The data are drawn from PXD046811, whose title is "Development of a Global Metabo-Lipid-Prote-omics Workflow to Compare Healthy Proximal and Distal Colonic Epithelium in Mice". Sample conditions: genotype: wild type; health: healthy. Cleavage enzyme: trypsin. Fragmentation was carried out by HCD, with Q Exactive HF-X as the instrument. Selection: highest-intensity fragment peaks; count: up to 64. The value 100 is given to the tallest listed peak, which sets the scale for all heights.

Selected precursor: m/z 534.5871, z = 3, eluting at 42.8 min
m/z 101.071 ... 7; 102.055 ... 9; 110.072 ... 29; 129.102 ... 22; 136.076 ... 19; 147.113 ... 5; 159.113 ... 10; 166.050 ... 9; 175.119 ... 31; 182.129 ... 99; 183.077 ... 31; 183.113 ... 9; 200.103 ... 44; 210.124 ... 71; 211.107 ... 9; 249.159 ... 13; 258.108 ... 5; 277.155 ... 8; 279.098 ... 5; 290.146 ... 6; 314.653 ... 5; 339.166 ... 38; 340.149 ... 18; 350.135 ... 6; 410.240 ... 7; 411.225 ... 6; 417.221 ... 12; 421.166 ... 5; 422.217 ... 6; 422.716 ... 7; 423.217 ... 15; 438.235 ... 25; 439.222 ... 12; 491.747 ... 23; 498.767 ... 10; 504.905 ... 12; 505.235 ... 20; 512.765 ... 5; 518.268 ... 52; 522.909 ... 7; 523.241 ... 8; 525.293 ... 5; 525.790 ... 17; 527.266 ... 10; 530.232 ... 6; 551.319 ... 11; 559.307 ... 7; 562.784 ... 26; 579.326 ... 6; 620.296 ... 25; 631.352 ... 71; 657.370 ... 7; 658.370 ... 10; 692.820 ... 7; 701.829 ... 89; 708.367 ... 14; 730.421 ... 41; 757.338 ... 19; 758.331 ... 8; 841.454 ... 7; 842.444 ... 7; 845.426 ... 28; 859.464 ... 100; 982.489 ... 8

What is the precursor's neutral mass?
1600.739 Da, from (m/z − 1.00728) × 3.

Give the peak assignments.
imm. Q (101.071), imm. E (102.055), imm. H (110.072), imm. Y (136.076), y1 (175.119), b2-NH3 (183.077), b2 (200.103), internal-DAA (258.108), internal-YDA (350.135), y6++ (423.217), y7++ (491.747), y8++ (527.266), y9++ (562.784), y4 (579.326), y10++ (620.296), y11-H2O++ (692.820), y11++ (701.829), y5 (708.367), y6 (845.426), y7 (982.489)

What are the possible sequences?
AQYDAAHHEEFKR, secure

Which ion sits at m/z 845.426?
It is y6 at m/z 845.426: the last 6 residues (HEEFKR), charge 1+.

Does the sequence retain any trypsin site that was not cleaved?
The count is 1, after K12.

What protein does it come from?
Nucleobindin-1 (Nucb1, Q02819), residues 165 to 177.

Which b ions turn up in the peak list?
b2.